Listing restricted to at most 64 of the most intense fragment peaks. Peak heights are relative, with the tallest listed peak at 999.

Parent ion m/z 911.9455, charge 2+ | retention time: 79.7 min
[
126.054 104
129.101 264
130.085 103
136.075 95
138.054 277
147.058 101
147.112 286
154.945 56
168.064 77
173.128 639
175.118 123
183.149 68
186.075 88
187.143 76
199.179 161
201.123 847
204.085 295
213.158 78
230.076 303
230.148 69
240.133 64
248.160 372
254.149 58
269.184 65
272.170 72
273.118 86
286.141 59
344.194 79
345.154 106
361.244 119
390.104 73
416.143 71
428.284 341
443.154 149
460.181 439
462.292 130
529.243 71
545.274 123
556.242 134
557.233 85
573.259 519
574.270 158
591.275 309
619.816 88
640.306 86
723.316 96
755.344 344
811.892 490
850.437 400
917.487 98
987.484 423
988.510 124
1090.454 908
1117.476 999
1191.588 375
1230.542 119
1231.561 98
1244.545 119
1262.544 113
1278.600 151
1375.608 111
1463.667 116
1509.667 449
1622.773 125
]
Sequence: TVIGC[+71.0371]SGFHGDCLTLTK (confidence 75%); none of these (confidence 25%)
Measured neutral mass: 1821.876 Da
Peak annotations:
[
126.054 104 = ?
129.101 264 = y1-H2O
130.085 103 = y1-NH3
136.075 95 = ?
138.054 277 = ?
147.058 101 = ?
147.112 286 = y1
154.945 56 = ?
168.064 77 = ?
173.128 639 = a2
175.118 123 = ?
183.149 68 = ?
186.075 88 = ?
187.143 76 = ?
199.179 161 = ?
201.123 847 = b2
204.085 295 = ?
213.158 78 = int(VI)
230.076 303 = ?
230.148 69 = y2-H2O
240.133 64 = ?
248.160 372 = y2
254.149 58 = ?
269.184 65 = ?
272.170 72 = ?
273.118 86 = ?
286.141 59 = ?
344.194 79 = ?
345.154 106 = ?
361.244 119 = y3
390.104 73 = ?
416.143 71 = ?
428.284 341 = ?
443.154 149 = ?
460.181 439 = ?
462.292 130 = y4
529.243 71 = ?
545.274 123 = b5
556.242 134 = ?
557.233 85 = ?
573.259 519 = b11^2
574.270 158 = ?
591.275 309 = ?
619.816 88 = ?
640.306 86 = ?
723.316 96 = ?
755.344 344 = y14^2
811.892 490 = y15^2
850.437 400 = y8
917.487 98 = ?
987.484 423 = y9
988.510 124 = ?
1090.454 908 = ?
1117.476 999 = ?
1191.588 375 = y11
1230.542 119 = ?
1231.561 98 = ?
1244.545 119 = ?
1262.544 113 = ?
1278.600 151 = y12
1375.608 111 = ?
1463.667 116 = ?
1509.667 449 = y14
1622.773 125 = y15
]

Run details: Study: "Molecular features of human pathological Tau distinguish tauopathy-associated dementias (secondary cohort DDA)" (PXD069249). In terms of species, the sample is from Homo sapiens. Sample details: material: brain tissue, Brodmann area 39; extract: sarkosyl-insoluble fraction; clinical group: progressive supranuclear palsy. Digestion of the proteins employed trypsin. The spectra come from Q Exactive HF, and fragmentation was by HCD.